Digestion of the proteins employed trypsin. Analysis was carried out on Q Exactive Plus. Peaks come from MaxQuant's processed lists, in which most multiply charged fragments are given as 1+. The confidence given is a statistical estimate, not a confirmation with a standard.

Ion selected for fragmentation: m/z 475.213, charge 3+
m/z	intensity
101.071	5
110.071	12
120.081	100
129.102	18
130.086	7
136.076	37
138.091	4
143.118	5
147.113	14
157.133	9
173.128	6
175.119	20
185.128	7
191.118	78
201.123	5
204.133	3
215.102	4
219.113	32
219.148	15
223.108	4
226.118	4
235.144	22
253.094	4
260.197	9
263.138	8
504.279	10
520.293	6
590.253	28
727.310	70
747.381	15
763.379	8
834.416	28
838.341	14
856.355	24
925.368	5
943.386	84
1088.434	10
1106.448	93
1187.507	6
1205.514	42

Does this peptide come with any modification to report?
No, none.

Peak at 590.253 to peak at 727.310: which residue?
Measured gap 137.057 versus residue mass 137.059: a match to histidine (H).

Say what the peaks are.
175.119 -> y1; 590.253 -> y5; 727.310 -> y6; 856.355 -> y7; 943.386 -> y8; 1106.448 -> y9; 1205.514 -> y10; 219.113 -> b2; 838.341 -> y7-H2O; 925.368 -> y8-H2O; 1088.434 -> y9-H2O; 1187.507 -> y10-H2O; 191.118 -> a2; 235.144 -> int VY-CO; 253.094 -> int HD; 263.138 -> int VY; 110.071 -> immonium H; 120.081 -> immonium F; 136.076 -> immonium Y

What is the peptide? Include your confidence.
AFVYSEHDANDR
How sure: secure, 99%

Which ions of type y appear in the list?
y1, y5, y6, y7, y8, y9 and y10.